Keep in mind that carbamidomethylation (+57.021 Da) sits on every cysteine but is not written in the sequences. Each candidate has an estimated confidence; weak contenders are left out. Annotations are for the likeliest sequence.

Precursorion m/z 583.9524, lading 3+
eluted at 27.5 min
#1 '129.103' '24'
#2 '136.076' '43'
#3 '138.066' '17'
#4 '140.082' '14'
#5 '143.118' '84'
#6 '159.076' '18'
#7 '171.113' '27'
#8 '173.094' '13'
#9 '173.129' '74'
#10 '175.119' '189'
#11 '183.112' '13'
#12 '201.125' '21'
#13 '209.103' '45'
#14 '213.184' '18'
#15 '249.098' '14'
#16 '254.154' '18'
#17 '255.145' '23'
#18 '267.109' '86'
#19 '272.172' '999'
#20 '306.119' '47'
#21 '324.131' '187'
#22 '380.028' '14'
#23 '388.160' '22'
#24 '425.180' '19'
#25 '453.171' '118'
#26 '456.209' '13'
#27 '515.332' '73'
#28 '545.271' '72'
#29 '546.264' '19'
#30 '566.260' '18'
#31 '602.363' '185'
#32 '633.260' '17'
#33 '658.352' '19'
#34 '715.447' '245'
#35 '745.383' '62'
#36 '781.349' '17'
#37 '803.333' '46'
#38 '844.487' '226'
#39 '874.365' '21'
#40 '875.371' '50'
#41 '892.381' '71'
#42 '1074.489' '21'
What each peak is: 175.119 is y1, 272.172 is y2, 545.271 is y5, 658.352 is y6, 745.383 is y7, 388.160 is b3, 633.260 is b6, 892.381 is b9, 255.145 is y2-NH3, 803.333 is b8-H2O, 874.365 is b9-H2O, 1074.489 is b11-H2O, 159.076 is internal TG, 173.129 is internal IS-CO, 183.112 is internal IS-H2O, 201.125 is internal IS, 136.076 is Y immonium
Candidate sequences:
1. SYHGSTSTAISLTGDPR, probability 99%
PTMs: none | Molecular formula: C73H116N22O28 | Share of listed intensity explained: 52% | Backbone bonds with an ion: 8 of 16 | Observed mass: 1748.835 Da | Order not shown by the fragments: S1-H3, G4-T6, S7-A9, T13-D15

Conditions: The biological material was derived from Microbacterium sp. Sample details: strain: HG3. The protease used was trypsin. The instrument was Q Exactive HF.